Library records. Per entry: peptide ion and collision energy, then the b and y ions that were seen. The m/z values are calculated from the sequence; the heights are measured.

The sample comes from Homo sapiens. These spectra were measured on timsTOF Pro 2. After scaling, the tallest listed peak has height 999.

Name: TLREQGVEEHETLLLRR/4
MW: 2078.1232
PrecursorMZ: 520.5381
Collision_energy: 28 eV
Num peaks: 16
314.67 333 b5++
386.26 600 y6++
444.30 55 y3
450.78 480 y7++
500.28 251 b4
519.31 999 y8++
583.84 120 y9++
628.34 224 b5
648.36 382 y10++
670.47 60 y5
685.36 524 b6
697.89 279 y11++
705.34 448 b12++
726.40 65 y12++
784.43 191 b7
900.56 218 y7

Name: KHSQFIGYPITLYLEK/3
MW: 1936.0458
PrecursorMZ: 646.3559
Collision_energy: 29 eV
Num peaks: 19
389.24 284 y3
399.72 257 b7++
481.25 279 b8++
481.25 251 b4
488.79 688 y8++
529.77 257 b9++
552.30 644 y4
570.32 360 y9++
586.32 142 b10++
628.32 317 b5
636.84 279 b11++
665.39 147 y5
741.40 218 b6
766.43 808 y6
798.43 622 b7
879.52 229 y7
961.49 459 b8
976.57 999 y8
1196.66 131 y10

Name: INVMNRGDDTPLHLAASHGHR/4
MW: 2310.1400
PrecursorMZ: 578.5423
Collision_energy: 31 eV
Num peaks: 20
228.13 649 b2
368.19 335 y7++
369.20 421 y3
493.26 342 y9++
506.26 342 y4
593.29 999 y5
598.33 535 y11++
648.85 335 y12++
663.83 200 b12++
664.33 578 y6
732.36 278 b13++
735.36 785 y7
848.45 799 y8
903.45 100 b17++
985.51 478 y9
1015.46 571 b9
1098.59 350 y10
1099.54 93 y20++
1195.64 350 y11
1213.56 93 b11

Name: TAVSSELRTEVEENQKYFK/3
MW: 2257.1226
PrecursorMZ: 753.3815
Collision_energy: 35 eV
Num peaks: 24
294.18 286 y2
359.19 140 b4
457.24 67 y3
537.77 810 b10++
543.27 329 y8++
575.27 128 b6
585.34 158 y4
592.80 171 y9++
651.83 134 b12++
713.40 165 y5
827.44 140 y6
837.40 61 b15++
842.44 305 y13++
844.45 67 b8
950.48 213 y15++
956.48 262 y7
982.98 152 b17++
993.99 999 y16++
1043.53 676 y17++
1074.54 158 b10
1079.04 219 y18++
1085.53 329 y8
1302.65 165 b12
1414.68 152 y11

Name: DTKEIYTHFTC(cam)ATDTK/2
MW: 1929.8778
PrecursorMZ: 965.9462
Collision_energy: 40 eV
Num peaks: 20
363.19 871 y3
464.24 357 y4
474.22 185 b4
535.27 500 y5
587.30 742 b5
695.30 143 y6
750.37 999 b6
851.41 143 b7
943.42 742 y8
988.47 157 b8
1080.48 143 y9
1135.54 328 b9
1181.53 970 y10
1344.59 528 y11
1396.62 157 b11
1457.67 371 y12
1467.66 143 b12
1568.70 357 b13
1586.72 171 y13
1683.73 143 b14

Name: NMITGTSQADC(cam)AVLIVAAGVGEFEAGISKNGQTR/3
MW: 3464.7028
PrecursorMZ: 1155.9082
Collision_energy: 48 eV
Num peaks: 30
246.09 439 b2
276.17 92 y2
359.17 652 b3
460.22 999 b4
461.25 298 y4
517.24 78 b5
580.80 369 y11++
618.29 361 b6
705.32 241 b7
747.37 234 y14++
790.42 248 y7
896.45 680 y18++
904.42 78 b9
960.52 198 y9
1002.53 439 y20++
1019.45 71 b10
1031.56 71 y10
1059.07 85 y21++
1108.61 213 y22++
1160.60 191 y11
1224.14 156 y24++
1250.51 92 b12
1281.65 418 y25++
1317.17 609 y26++
1349.58 71 b13
1381.20 361 y27++
1424.72 227 y28++
1475.24 701 y29++
1503.75 142 y30++
1554.27 290 y31++

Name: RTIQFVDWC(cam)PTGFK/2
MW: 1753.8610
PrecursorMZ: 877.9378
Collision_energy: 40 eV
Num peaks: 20
294.18 231 y2
351.20 287 y3
371.24 490 b3
452.25 444 y4
499.30 500 b4
549.30 999 y5
646.37 574 b5
709.33 398 y6
745.44 906 b6
860.46 647 b7
895.41 407 y7
1010.44 314 y8
1046.54 333 b8
1109.51 120 y9
1206.57 444 b9
1256.58 102 y10
1384.64 213 y11
1404.67 351 b11
1461.69 120 b12
1608.76 92 b13